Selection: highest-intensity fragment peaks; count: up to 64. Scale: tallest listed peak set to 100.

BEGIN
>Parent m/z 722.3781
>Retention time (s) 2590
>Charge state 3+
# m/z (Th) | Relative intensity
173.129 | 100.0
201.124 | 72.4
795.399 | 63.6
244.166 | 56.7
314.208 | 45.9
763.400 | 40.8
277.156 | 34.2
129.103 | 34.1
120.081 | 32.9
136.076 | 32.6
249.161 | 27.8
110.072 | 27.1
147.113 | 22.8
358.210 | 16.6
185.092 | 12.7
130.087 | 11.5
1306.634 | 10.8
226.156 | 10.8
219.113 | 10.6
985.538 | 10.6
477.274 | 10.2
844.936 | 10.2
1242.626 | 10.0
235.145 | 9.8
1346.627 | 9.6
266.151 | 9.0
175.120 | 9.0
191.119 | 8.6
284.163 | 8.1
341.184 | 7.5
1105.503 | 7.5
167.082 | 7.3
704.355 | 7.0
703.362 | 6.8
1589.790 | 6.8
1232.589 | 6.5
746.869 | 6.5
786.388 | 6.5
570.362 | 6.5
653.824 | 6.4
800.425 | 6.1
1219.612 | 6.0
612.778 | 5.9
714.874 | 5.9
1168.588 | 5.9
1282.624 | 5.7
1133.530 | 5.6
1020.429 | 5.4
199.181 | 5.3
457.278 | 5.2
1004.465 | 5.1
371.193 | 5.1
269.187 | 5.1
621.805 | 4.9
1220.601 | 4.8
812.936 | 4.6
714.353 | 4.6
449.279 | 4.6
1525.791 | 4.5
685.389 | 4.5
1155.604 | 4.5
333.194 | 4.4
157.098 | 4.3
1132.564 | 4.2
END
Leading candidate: SILYVPSVSSM(+15.99)GKDDIVNPK
Posterior probability: 99%
Elemental formula: C95H157N23O32S | Theoretical neutral mass: 2164.1086 Da | Mass error: +1.8 ppm | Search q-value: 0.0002 | Order not shown by the fragments: S1-I2, G12-K13
Marked peaks: a2 (173.129); b2 (201.124); y15 2+ (795.399); y2 (244.166); b3 (314.208); y15-CH4SO 2+ (763.400); LY internal (277.156); y1-H2O (129.103); Y immonium (136.076); LY-CO internal (249.161); y1 (147.113); y3 (358.210); PS internal (185.092); y1-NH3 (130.087); y12 (1306.634); y2-H2O (226.156); y9 (985.538); b4 (477.274); y16 2+ (844.936); VPS-H2O internal (266.151); VPS internal (284.163); y3-NH3 (341.184); PS-H2O internal (167.082); y13 2+ (703.362); y15 (1589.790); y14 2+ (746.869); y15-H2O 2+ (786.388); y5 (570.362); y12 2+ (653.824); y7 (800.425); y11 (1219.612); y14-CH4SO 2+ (714.874); y4 (457.278); PSVS internal (371.193); y16-CH4SO 2+ (812.936); a4 (449.279); y15-CH4SO (1525.791); y6 (685.389); y11-CH4SO (1155.604); PS-CO internal (157.098); y10 (1132.564)

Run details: enzyme=trypsin. Acquired with HCD fragmentation.